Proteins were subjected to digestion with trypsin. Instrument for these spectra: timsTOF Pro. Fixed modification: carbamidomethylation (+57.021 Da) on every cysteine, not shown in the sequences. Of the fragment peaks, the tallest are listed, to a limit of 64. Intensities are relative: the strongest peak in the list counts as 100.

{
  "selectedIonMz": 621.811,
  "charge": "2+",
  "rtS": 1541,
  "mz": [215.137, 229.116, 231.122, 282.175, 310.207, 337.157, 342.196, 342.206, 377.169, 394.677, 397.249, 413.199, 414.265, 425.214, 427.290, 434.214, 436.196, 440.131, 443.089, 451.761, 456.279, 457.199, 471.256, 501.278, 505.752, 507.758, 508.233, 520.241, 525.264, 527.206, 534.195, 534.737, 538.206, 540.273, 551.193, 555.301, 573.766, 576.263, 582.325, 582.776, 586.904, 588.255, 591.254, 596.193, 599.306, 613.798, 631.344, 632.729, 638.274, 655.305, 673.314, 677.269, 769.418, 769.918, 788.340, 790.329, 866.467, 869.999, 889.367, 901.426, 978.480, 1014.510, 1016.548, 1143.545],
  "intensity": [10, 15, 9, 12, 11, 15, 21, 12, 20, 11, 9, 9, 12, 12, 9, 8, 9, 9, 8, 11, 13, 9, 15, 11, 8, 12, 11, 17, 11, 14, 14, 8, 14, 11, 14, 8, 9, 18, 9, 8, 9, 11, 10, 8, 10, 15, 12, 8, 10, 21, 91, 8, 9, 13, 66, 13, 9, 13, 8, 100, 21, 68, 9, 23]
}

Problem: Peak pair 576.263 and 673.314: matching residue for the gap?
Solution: The interval measures 97.051 and matches proline (P), residue mass 97.053.

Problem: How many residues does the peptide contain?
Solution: Length: 11 residues.

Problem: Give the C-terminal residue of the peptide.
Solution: Residue: aspartate (D).

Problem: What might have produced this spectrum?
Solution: VEIIDPQADKD (confidence 99%)

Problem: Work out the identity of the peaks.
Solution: b2+ at 229.116, y6++ at 337.157, b3+ at 342.206, y3+ at 377.169, y7++ at 394.677, y9++ at 507.758, b10++ at 555.301, y5+ at 576.263, y6-H2O+ at 655.305, y6+ at 673.314, y7+ at 788.340, b8+ at 866.467, y8+ at 901.426, y9+ at 1014.510, y10+ at 1143.545

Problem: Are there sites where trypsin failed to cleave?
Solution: missed=1; after K10.

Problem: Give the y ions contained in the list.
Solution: y3, y5, y6, y7, y8, y9 and y10.

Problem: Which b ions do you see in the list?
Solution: b2, b3, b8 and b10.